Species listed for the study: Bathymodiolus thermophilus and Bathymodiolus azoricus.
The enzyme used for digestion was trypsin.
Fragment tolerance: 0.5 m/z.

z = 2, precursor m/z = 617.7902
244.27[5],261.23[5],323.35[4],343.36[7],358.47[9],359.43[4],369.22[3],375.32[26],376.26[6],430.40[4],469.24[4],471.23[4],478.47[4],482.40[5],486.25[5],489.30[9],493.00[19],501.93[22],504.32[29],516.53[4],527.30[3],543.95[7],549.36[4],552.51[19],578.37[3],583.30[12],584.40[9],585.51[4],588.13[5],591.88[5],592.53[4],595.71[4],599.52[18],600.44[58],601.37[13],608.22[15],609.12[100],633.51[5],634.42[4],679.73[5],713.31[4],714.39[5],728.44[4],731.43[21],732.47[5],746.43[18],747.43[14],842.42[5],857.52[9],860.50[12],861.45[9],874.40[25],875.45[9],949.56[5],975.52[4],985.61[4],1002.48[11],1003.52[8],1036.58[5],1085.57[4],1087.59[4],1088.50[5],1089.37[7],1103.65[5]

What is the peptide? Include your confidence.
MTQQELENNK (high, 99%)

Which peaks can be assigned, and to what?
y2-NH3 (244.27) | y2 (261.23) | b3-H2O (343.36) | y3 (375.32) | y3 13C (376.26) | b4-H2O (471.23) | y4-H2O (486.25) | b4 (489.30) | y8-H2O²⁺ (493.00) | y8²⁺ (501.93) | y4 (504.32) | y9²⁺ (552.51) | y5-NH3 or b5-H2O (600.44) | p-H2O²⁺ (609.12) | b6-H2O (713.31) | b6-NH3 (714.39) | y6-H2O (728.44) | b6 (731.43) | b6 13C (732.47) | y6 (746.43) | b7-H2O (842.42) | y7-NH3 (857.52) | b7 (860.50) | y7 (874.40) | y7 13C (875.45) | y8-NH3 (985.61) | y8 (1002.48) | y8 13C (1003.52) | y9-H2O (1085.57) | b9 (1088.50) | y9 (1103.65)

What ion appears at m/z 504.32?
m/z 504.32, ion y4, the last 4 residues (ENNK), charge 1+.